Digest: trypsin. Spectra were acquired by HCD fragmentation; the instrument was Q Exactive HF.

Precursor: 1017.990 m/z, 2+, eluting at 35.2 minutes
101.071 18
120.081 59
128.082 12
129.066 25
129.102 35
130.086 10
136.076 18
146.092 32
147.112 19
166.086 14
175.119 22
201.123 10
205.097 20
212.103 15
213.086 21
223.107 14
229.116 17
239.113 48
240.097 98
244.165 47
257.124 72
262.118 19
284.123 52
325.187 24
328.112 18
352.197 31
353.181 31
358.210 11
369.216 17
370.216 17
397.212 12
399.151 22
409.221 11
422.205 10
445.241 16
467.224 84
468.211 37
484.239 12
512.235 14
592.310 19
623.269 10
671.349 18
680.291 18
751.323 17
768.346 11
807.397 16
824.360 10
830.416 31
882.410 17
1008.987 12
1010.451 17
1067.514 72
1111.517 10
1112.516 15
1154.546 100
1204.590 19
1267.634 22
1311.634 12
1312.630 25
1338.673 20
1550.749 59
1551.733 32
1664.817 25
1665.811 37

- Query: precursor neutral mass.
  2033.965 Da [(m/z − 1.00728) × 2].

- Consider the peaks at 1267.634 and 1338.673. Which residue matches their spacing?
  The interval measures 71.039 and matches alanine (A), residue mass 71.037.

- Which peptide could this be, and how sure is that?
  QQIDPDAISPYSQFSNPK
Certainty: 99%

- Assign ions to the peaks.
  [(101.071, "a1"), (120.081, "immonium F"), (129.102, "y1-H2O"), (130.086, "y1-NH3"), (136.076, "immonium Y"), (147.112, "y1"), (201.123, "int IS"), (212.103, "int NP"), (213.086, "int DP"), (229.116, "int ID"), (239.113, "b2-H2O"), (240.097, "b2-NH3"), (244.165, "y2"), (257.124, "b2"), (284.123, "int PDA"), (328.112, "int DPD"), (352.197, "b3-H2O"), (353.181, "b3-NH3"), (358.210, "y3"), (399.151, "int DPDA"), (445.241, "y4"), (467.224, "b4-H2O"), (468.211, "b4-NH3"), (484.239, "int PDAIS"), (592.310, "y5"), (680.291, "b6-NH3"), (751.323, "b7-NH3"), (768.346, "b7"), (807.397, "y7"), (1008.987, "parent-H2O++"), (1067.514, "y9"), (1154.546, "y10"), (1267.634, "y11"), (1338.673, "y12"), (1550.749, "y14")]

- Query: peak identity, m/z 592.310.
  The ion y5 gives the peak at m/z 592.310; it corresponds to the last 5 residues (FSNPK), charge 1+.

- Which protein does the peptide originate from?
  Uncharacterized protein (PCOR1329_LOCUS35658, A0ABN9T535, Prorocentrum cordatum), residues 78 to 95 (other genes whose proteins hold it: 1).

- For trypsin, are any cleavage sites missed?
  Zero missed sites.